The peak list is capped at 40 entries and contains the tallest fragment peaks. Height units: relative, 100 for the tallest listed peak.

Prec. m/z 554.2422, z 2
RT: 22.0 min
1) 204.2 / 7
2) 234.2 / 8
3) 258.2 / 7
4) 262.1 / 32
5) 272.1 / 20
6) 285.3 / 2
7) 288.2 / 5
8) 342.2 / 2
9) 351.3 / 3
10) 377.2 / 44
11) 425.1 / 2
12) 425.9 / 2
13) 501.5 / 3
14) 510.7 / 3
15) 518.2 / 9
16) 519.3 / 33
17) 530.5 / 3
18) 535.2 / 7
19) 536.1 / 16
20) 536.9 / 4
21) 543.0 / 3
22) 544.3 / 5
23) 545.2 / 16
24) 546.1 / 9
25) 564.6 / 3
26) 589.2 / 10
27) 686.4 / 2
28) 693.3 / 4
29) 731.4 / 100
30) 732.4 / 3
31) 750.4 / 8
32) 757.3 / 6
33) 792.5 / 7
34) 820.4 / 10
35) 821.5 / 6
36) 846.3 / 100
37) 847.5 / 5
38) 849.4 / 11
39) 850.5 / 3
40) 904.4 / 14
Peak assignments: 731.4 [y7+] | 846.3 [y8+] | 377.2 [b3+] | 519.3 [y5+] | 262.1 [b2+] | 545.2 [parent-H2O++] | 904.4 [b8+] | 589.2 [b5+] | 234.2 [a2+] | 204.2 [y2+] | 757.3 [b7+] | 847.5 [y8+ isotope] | 351.3 [y3+] | 732.4 [y7+ isotope]
Proposed peptides:
* SC[Propionamide]DPDPAFGK (confidence 90%)
Bond coverage: 5 of 9
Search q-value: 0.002
Precursor neutral mass: 1106.470 Da
Stretches of unproven order: S1-C2, P4-D5, P6-A7, G9-K10

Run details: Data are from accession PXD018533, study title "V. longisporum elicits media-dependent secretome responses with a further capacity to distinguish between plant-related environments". Origin (species): Verticillium longisporum. The study compares the secreted proteins (exoproteome) of the vascular plant pathogen Verticillium longisporum grown in different media, including non-plant media, pectin-rich simulated xylem medium and xylem sap extracted from Brassica napus. Pre-grown mycelium was shifted into each medium for four days, and supernatant proteins were analysed by gel-based label-free LC-MS/MS. Recorded for this sample: strain: Vl43; material: culture supernatant (exoproteome); medium: simulated xylem medium; time: 4 days in test medium after 4 days pre-culture. Digestion: trypsin. Mass spectrometer: LTQ Orbitrap Velos. Fragmentation method: CID. Fragments were measured at unit resolution, so match them within 0.5 m/z.